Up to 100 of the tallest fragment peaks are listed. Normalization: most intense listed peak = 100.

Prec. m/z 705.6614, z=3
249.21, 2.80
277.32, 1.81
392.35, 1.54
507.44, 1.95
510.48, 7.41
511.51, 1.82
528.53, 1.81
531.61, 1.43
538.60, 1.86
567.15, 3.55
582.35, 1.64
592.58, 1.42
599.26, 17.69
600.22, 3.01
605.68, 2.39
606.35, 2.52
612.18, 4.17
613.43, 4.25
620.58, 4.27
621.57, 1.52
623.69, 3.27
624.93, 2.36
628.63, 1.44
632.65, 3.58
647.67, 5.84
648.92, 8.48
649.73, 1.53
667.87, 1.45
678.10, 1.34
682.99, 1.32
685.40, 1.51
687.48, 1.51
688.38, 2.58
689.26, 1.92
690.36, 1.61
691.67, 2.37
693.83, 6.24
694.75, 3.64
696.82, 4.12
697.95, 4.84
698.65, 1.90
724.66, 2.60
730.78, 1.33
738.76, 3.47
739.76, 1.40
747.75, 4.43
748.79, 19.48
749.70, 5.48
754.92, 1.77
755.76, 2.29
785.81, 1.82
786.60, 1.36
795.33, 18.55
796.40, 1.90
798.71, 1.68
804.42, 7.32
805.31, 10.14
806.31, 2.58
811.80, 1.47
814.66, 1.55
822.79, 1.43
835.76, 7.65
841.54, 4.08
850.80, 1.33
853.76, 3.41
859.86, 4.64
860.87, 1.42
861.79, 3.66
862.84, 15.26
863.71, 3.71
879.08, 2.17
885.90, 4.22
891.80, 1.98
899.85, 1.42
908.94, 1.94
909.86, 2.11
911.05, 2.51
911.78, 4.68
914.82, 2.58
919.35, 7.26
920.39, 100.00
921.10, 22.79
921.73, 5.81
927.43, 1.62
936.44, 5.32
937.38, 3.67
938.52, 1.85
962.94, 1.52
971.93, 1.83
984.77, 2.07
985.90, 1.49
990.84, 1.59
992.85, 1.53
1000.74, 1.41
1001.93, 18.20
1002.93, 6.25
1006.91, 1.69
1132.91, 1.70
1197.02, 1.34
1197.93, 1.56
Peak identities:
249.21	a(2)
697.95	y(11)(2+)
748.79	y(12)(2+)
804.42	b(7)-H2O
805.31	y(13)(2+)
862.84	y(14)(2+)
920.39	y(15)(2+)
1001.93	y(16)(2+)
Ranking:
1) LYDDLTTAFHNLEDEYR, probability 99%
Elemental formula: C94H135N23O33; Cleavages seen: 6 of 16; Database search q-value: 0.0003; Observed mass: 2113.962 Da; Stretches of unproven order: T7-R17

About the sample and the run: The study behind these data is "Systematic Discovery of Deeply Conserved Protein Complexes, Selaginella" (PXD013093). Material from Selaginella moellendorffii was analysed. Recorded for this sample: run type: fraction series; material: green tissue; extract: native protein extract, size exclusion chromatography; fraction: SEC fraction 26. The protease used was trypsin. Note that the instrument was Orbitrap Fusion Lumos. Fragments were measured at unit resolution, so match them within 0.5 m/z.